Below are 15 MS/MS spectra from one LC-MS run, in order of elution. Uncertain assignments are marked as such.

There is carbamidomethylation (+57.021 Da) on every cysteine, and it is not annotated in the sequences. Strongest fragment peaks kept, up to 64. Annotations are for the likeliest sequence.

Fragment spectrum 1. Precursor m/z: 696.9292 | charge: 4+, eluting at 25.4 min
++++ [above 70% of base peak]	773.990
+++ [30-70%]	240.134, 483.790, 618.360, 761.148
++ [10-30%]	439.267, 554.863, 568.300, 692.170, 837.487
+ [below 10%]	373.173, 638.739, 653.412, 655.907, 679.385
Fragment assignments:
- 554.863: y11++
- 773.990: y16++
- 638.739: y20+++
- 761.148: y24+++
- 373.173: b4
- 618.360: b13++
- 837.487: b18++
- 240.134: int. PAA
- 439.267: int. PAAAK
Peptide call: TAAEKPAAKPAAKPAAAKPAAAKKPAVKK via the M+3 peak
Est. probability: 0.60
Next best: none of these, probability 0.40

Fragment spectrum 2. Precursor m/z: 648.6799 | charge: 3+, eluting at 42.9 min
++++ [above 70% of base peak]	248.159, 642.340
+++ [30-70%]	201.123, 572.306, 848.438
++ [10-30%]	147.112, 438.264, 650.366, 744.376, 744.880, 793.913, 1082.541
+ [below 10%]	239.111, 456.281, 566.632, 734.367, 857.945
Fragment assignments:
- 147.112: y1
- 248.159: y2
- 848.438: y8
- 1082.541: y10
- 744.376: y13++
- 793.913: y14++
- 857.945: y15++
- 572.306: y15+++
- 456.281: b4
- 438.264: b4-H2O
- 201.123: a2
- 642.340: parent-H2O+++
- 744.880: y13++ 13C
Peptide call: EVKVYKNPHSGEVVETK via the M+1 peak
Est. probability: 0.90

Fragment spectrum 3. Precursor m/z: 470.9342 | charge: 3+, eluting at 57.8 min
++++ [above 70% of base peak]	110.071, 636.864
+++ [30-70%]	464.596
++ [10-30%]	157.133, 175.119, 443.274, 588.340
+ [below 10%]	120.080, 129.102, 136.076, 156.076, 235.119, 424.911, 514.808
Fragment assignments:
- 175.119: y1
- 514.808: y8++
- 588.340: y9++
- 636.864: y10++
- 424.911: y10+++
- 235.119: b2
- 464.596: parent-H2O+++
- 110.071: immonium H
- 120.080: immonium F
Peptide call: HPFMIERPVKR via the M+1 peak
Est. probability: 0.85
Next best: none of these, probability 0.15

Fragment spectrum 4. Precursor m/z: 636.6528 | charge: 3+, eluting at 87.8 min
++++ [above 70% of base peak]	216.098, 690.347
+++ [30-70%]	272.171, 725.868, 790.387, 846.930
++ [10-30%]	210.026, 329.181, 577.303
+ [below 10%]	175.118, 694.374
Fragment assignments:
- 175.118: y1
- 272.171: y2
- 577.303: y10++
- 690.347: y12++
- 725.868: y13++
- 790.387: y14++
- 846.930: y15++
- 216.098: b2
- 329.181: b3
Peptide call: SQLEAPEAPAERVEEPR
Est. probability: 0.90

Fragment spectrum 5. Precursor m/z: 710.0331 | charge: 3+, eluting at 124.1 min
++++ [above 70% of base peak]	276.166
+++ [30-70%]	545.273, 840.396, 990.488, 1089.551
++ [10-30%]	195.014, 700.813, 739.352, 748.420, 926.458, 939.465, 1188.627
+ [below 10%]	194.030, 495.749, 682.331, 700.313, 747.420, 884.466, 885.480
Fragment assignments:
- 276.166: y2
- 545.273: y5
- 682.331: y6
- 739.352: y7
- 840.396: y8
- 939.465: y9
- 990.488: b8
- 495.749: b8++
- 1089.551: b9
- 1188.627: b10
- 926.458: b17++
Peptide call: LYRLDEEAVVVTGHGPDTR via the M+1 peak
Est. probability: 0.90

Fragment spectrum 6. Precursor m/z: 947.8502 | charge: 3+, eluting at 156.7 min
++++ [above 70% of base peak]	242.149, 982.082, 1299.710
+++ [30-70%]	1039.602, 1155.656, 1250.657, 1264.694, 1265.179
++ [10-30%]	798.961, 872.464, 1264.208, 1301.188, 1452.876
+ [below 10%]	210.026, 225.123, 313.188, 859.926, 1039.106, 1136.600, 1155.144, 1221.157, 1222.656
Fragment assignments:
- 1452.876: y14
- 982.082: y19++
- 1039.106: y20++
- 1155.144: y22++
- 1264.208: y24++
- 1299.710: y25++
- 242.149: b2
- 313.188: b3
- 225.123: b2-NH3
- 1039.602: y20++ 13C
Peptide call: LQASMTMNPQLTAPIAKGDVIGKVEVK via the M+2 peak
Est. probability: 0.45
Next best: LQASMTMN[Deamidated]PQLTAPIAKGDVIGKVEVK via the M+1 peak, probability 0.15; none of these, probability 0.40
The 1 Da shift has two readings: isotope or deamidation.

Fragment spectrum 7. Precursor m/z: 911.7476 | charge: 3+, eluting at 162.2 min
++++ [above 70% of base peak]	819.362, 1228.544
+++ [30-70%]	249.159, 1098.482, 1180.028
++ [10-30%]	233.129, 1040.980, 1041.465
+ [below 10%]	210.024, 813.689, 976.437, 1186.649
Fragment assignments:
- 976.437: y16++
- 1040.980: y17++
- 1098.482: y18++
- 1180.028: y19++
- 1228.544: y20++
- 819.362: y20+++
- 249.159: a2
Peptide call: IYPYDENTLEQLGEQCSMTERR via the M+1 peak
Est. probability: 0.60
Next best: none of these, probability 0.40

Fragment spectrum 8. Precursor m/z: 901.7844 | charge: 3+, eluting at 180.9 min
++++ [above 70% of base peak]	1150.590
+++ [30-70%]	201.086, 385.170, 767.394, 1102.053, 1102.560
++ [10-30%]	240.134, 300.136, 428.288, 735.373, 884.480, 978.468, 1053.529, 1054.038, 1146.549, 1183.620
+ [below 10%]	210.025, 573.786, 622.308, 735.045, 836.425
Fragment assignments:
- 836.425: y7
- 1183.620: y10
- 1102.053: y19++
- 1150.590: y20++
- 201.086: b2
- 1053.529: b10
- 385.170: b4-H2O
- 1102.560: y19++ 13C
Peptide call: AETTPPPVYPESHLSFLANVYNQK via the M+1 peak
Est. probability: 0.90

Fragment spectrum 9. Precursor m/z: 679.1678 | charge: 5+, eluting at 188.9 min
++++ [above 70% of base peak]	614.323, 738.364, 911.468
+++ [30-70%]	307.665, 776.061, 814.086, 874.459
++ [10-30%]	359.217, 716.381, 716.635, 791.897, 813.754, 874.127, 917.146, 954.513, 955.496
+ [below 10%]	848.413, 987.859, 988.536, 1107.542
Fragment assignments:
- 359.217: y6++
- 988.536: y9
- 791.897: y14++
- 911.468: y17++
- 874.127: y24+++
- 954.513: y26+++
- 874.459: y24+++ 13C
Peptide call: TLNTVLQLESEVKIPAAPHLSCVGDTKAELR via the M+2 peak
Est. probability: 0.55
Next best: none of these, probability 0.45

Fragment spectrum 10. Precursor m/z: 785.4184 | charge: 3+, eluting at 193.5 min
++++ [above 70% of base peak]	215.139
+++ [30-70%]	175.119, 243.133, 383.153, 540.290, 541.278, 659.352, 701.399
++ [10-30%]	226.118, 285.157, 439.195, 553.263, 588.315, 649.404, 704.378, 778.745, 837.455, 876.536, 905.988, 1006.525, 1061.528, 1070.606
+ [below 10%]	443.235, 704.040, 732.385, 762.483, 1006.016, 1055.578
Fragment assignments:
- 175.119: y1
- 649.404: y5
- 762.483: y6
- 876.536: y7
- 837.455: y14++
- 905.988: y15++
- 1006.016: y17++
- 1055.578: y18++
- 704.040: y18+++
- 243.133: b2
- 215.139: a2
- 778.745: parent-H2O+++
- 704.378: y18+++ 13C
- 1006.525: y17++ 13C
Peptide call: EIVAEHGFELVDHNLVLYVR via the M+2 peak
Est. probability: 0.90

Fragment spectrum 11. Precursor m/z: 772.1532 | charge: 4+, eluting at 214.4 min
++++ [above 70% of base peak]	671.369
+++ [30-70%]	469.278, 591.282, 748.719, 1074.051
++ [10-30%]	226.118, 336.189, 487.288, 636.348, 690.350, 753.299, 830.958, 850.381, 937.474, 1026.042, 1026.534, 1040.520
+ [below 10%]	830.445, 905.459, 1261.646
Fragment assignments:
- 487.288: y5
- 671.369: y7
- 336.189: y7++
- 830.445: y16++
- 937.474: y18++
- 1040.520: b10
- 469.278: y5-H2O
Peptide call: VGDIIAEDQVVADVMTDKATVEIPSPVSGK via the M+2 peak
Est. probability: 0.60
Next best: none of these, probability 0.40

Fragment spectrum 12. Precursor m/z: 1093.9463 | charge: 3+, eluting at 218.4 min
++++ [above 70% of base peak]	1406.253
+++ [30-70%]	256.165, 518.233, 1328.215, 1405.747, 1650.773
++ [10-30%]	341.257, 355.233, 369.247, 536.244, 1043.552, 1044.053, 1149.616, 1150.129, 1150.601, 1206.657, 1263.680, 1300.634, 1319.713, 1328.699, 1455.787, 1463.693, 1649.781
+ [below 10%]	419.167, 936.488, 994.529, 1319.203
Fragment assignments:
- 936.488: y17++
- 1043.552: y19++
- 1149.616: y21++
- 1263.680: y23++
- 1405.747: y26++
- 256.165: b3
- 369.247: b4
- 1319.203: y24-NH3++
- 355.233: int. AALV
- 1044.053: y19++ 13C
- 1319.713: y24-NH3++ 13C
- 1406.253: y26++ 13C
Peptide call: LAALVGVQDLLVVDTPDALLIAHKDHAQDVK via the M+2 peak
Est. probability: 0.55
Next best: none of these, probability 0.45

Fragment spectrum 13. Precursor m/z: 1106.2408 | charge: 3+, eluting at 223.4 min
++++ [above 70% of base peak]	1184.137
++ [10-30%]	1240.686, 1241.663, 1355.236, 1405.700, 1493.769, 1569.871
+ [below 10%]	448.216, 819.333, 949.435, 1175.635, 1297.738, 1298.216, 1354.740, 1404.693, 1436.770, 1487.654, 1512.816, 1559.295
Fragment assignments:
- 1569.871: y14
- 1184.137: y21++
- 1240.686: y22++
- 1354.740: y24++
- 1175.635: y21-NH3++
- 819.333: b7-NH3
- 1355.236: y24++ 13C
Peptide call: AQMNYDLIPSVIYTHPEIAWVGKTEQALK via the M+1 peak
Est. probability: 0.60
Next best: none of these, probability 0.40

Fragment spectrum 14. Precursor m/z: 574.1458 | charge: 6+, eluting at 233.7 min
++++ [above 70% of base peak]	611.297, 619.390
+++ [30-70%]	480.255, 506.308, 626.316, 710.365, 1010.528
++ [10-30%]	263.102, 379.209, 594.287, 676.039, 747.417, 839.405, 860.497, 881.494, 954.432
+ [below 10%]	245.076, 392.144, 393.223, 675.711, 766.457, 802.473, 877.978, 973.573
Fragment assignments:
- 747.417: y6
- 860.497: y7
- 973.573: y8
- 675.711: y18+++
- 594.287: b11++
- 676.039: y18+++ 13C
Peptide call: GKDPSPKDYQALLASIAGRPDFHLIQTVMLR via the M+2 peak
Est. probability: 0.60
Next best: none of these, probability 0.40

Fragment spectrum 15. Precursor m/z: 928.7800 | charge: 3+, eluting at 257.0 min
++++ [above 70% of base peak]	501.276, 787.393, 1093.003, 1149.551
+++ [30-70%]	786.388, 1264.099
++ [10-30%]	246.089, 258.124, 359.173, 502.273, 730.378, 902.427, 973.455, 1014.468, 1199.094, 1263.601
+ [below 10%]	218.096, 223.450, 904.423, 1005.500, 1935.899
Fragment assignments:
- 1093.003: y20++
- 1149.551: y21++
- 1199.094: y22++
- 1263.601: y23++
- 258.124: b2
- 359.173: a3
- 1264.099: y23++ 13C
Peptide call: WAEVLSADAFSRFEEEGVLNAETGR via the M+1 peak
Est. probability: 0.60
Next best: none of these, probability 0.40

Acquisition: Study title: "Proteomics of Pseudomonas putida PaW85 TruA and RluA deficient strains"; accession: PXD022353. The sample was taken from Pseudomonas putida KT2440. Recorded for this sample: strain: PaW85 (KT2440 isogenic); material: whole cells; genotype: truA deletion; medium: M9 glucose + casamino acids; time: mid-log phase. The proteins were cleaved with trypsin. For these measurements the instrument was LTQ Orbitrap XL.